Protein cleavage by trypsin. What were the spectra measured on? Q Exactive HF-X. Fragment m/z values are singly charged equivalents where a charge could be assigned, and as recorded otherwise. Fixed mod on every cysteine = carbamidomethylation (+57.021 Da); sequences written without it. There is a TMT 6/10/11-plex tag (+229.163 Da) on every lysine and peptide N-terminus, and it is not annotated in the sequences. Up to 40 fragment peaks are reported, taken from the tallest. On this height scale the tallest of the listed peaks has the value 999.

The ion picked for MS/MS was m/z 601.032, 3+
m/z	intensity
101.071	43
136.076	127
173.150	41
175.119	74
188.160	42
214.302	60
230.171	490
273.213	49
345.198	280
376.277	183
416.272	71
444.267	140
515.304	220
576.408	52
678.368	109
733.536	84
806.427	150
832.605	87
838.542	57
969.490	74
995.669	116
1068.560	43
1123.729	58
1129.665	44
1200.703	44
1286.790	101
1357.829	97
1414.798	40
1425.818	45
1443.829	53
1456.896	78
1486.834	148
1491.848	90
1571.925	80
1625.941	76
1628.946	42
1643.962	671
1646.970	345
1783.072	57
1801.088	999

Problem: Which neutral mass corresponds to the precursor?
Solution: Applying (m/z − 1.00728) × 3 yields 1800.074 Da.

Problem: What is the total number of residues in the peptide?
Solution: Residues: 9.

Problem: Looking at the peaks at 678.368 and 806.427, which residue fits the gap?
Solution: That is a gap of 128.059, so it matches glutamine (Q) (residue mass 128.059).

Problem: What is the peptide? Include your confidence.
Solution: DVAYQYVKK
Match confidence: almost certain

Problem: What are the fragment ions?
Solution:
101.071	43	imm(Q)
136.076	127	imm(Y)
173.150	41	?
175.119	74	?
188.160	42	?
214.302	60	?
230.171	490	cleaved tag
273.213	49	?
345.198	280	b1
376.277	183	y1
416.272	71	a2
444.267	140	b2
515.304	220	b3
576.408	52	?
678.368	109	b4
733.536	84	y2
806.427	150	b5
832.605	87	y3
838.542	57	?
969.490	74	b6
995.669	116	y4
1068.560	43	b7
1123.729	58	y5
1129.665	44	?
1200.703	44	?
1286.790	101	y6
1357.829	97	y7
1414.798	40	?
1425.818	45	b8
1443.829	53	?
1456.896	78	y8
1486.834	148	?
1491.848	90	?
1571.925	80	?
1625.941	76	?
1628.946	42	?
1643.962	671	?
1646.970	345	?
1783.072	57	?
1801.088	999	p

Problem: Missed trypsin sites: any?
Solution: The sequence shows 1: after K8.